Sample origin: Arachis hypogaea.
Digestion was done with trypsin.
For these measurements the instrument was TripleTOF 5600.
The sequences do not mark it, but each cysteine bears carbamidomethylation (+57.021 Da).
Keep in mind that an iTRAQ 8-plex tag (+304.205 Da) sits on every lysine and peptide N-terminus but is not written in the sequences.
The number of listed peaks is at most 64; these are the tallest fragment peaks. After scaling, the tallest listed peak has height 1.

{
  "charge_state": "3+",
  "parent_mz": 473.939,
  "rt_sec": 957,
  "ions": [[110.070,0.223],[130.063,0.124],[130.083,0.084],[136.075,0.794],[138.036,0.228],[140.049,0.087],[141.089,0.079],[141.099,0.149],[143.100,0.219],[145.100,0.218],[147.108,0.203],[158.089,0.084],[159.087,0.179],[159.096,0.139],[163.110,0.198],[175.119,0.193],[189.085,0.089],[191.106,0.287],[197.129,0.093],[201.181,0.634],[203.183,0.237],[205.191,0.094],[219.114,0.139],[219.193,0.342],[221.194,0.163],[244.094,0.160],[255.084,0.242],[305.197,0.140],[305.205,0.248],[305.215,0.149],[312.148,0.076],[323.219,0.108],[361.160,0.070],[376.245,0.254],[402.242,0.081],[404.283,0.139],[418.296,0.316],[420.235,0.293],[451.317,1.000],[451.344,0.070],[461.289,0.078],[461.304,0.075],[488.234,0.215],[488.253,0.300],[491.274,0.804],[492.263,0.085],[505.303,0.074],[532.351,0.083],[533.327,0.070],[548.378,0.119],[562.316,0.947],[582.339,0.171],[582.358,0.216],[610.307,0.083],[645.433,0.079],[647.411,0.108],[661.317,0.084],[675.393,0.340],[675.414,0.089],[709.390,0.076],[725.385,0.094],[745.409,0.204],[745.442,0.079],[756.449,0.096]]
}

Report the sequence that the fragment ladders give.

The precursor ion (m/z 473.939, charge 3+) has a neutral mass of 1418.795 Da.

y ladder, read from the C-terminal end, beginning with water plus a proton (19.018):
y1 451.317: +432.299 = K(+304.21)
y2 582.358: +131.041 = M
y3 745.409: +163.051 = Y
Whole peptide (MH+) minus the last y ion: 674.39 = a gap of unknown composition

Start at 1.007 (a proton) and follow the b series from the N-terminus:
b1 376.245: +375.238 = A with the terminal +304.21
b2 491.274: +115.029 = D
b3 562.316: +71.042 = A
b4 675.393: +113.077 = L/I
(MH+ - H2O) less the final b ion: 726.40 = a gap of unknown composition

The match is the peptide ADAIYMK. Its calculated mass is 1418.805 Da. Caveat: nothing in these steps tells L from I.

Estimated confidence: 0.99
Assignments: Y immonium 136.075, b1 376.245, y1 451.317, b2 491.274, b3 562.316, y2 582.358, b4 675.393, y3 745.409